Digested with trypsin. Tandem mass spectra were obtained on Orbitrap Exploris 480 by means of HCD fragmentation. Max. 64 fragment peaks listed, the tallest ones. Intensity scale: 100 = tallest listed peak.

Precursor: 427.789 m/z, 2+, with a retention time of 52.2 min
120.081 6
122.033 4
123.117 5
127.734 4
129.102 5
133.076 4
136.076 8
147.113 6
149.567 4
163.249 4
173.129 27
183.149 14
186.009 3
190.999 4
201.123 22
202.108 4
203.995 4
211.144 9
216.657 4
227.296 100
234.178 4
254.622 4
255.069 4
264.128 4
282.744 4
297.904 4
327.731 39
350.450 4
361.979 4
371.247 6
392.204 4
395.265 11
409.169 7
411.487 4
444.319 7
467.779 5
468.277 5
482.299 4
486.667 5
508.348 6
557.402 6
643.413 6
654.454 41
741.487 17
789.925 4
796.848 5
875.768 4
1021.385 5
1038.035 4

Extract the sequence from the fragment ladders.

The neutral mass of the precursor (m/z 427.789, 2+) is 853.563 Da.

The y series goes from the C-terminus, and its starting value is water plus a proton (19.018):
y1 147.113: +128.095 = K
y(n) 444.319: +297.206 = an unresolved gap
y(n) 557.402: +113.083 = L/I
y(n) 654.454: +97.052 = P
y(n) 741.487: +87.033 = S
Whole peptide (MH+) minus the last y ion: 113.08 = L/I

Reading from the N-terminal end, the b series starts at a proton (1.007):
b2 201.123: +200.116 = a gap (could be L/I + S, or T + V, in either order)
b(n) 482.299: +281.176 = an unresolved gap
MH+ minus water minus the last b ion: 354.26 = an unresolved gap

Across the two ladders, b 482.299 to the complement of y 444.319: 71.04 = A
Across the two ladders, b 482.299 to the complement of y 147.113: 226.17 = a mass that would fit L/I + L/I

Putting the steps together: LSPLA[226.17 Da]K. This is not a full sequence. L = Leu or Ile.

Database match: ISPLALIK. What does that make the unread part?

The gap of 226.17 is LI, calculated 226.168.
Calculated mass 853.564 Da; observed 853.563 Da.

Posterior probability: 0.99
Identified fragments: [(147.113, "y1+"), (444.319, "y4+"), (557.402, "y5+"), (654.454, "y6+"), (327.731, "y6++"), (741.487, "y7+"), (371.247, "y7++"), (201.123, "b2+"), (482.299, "b5+"), (129.102, "y1-H2O+"), (173.129, "a2+"), (395.265, "int PLAL"), (508.348, "int PLALI")]